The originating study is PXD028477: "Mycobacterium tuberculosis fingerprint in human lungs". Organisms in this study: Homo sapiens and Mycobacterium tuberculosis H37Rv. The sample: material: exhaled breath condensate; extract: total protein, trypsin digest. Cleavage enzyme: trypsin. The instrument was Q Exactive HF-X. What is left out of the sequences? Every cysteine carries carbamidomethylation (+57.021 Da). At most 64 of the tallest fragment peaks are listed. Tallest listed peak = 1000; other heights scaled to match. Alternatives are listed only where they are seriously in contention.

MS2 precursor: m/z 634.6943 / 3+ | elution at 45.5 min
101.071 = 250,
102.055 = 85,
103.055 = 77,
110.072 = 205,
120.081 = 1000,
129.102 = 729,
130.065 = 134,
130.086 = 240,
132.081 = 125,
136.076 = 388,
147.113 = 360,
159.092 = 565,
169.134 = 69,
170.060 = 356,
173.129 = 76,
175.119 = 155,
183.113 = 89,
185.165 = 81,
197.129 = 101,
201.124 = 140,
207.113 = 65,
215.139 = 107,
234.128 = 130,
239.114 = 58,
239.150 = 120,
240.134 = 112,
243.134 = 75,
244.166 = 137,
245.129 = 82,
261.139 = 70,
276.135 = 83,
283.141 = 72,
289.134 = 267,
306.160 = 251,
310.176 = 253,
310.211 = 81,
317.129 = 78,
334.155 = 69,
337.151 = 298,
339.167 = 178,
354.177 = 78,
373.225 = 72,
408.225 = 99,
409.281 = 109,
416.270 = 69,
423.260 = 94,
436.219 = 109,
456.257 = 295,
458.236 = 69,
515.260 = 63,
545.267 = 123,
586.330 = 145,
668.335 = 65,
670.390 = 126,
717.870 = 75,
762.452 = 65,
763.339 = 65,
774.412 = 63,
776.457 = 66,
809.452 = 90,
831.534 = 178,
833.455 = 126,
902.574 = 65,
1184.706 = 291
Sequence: WFQQKPGQAPVLVIYK (90%)
Modifications: none; Monoisotopic mass: 1901.0563 Da; Mass error: +2.5 ppm; Cleavages seen: 7 of 15; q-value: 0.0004; Taxon: Homo sapiens; Precursor neutral mass: 1901.061 Da
Fragment matches: 101.071 = imm Q, 120.081 = imm F, 129.102 = y_1-18, 130.086 = y_1-17, 136.076 = imm Y, 147.113 = y_1, 159.092 = imm W, 283.141 = PGQ internal, 306.160 = a_2, 310.176 = y_2, 310.211 = PVL internal, 334.155 = b_2, 354.177 = PGQA internal, 409.281 = PVLV internal, 416.270 = y_7^2+, 423.260 = y_3, 831.534 = y_7, 902.574 = y_8, 1184.706 = y_11